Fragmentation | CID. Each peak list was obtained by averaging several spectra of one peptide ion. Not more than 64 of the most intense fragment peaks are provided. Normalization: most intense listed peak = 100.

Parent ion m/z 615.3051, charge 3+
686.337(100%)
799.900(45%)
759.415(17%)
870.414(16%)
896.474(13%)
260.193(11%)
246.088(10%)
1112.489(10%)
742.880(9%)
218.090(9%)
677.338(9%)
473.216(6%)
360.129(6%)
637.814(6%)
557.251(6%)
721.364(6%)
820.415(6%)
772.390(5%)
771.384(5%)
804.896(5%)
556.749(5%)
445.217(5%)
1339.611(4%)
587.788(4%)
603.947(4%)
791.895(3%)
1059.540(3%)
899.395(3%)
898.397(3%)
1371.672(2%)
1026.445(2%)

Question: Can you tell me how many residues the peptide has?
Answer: 17 residues in total.

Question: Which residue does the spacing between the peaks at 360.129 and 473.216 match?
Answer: The separation is 113.087, consistent with leucine or isoleucine (L/I) at residue mass 113.084.

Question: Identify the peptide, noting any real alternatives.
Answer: NMGGIPTNYHGEVVDIK
P(correct): 99%

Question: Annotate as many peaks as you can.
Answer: a2 at 218.090, b2 at 246.088, y2 at 260.193, b4 at 360.129, a5 at 445.217, b5 at 473.216, y11 2+ at 637.814, y12-H2O 2+ at 677.338, y12 2+ at 686.337, y13 2+ at 742.880, y7 at 759.415, y14 2+ at 771.384, y15 2+ at 799.900, y8 at 896.474, y9 at 1059.540, y12 at 1371.672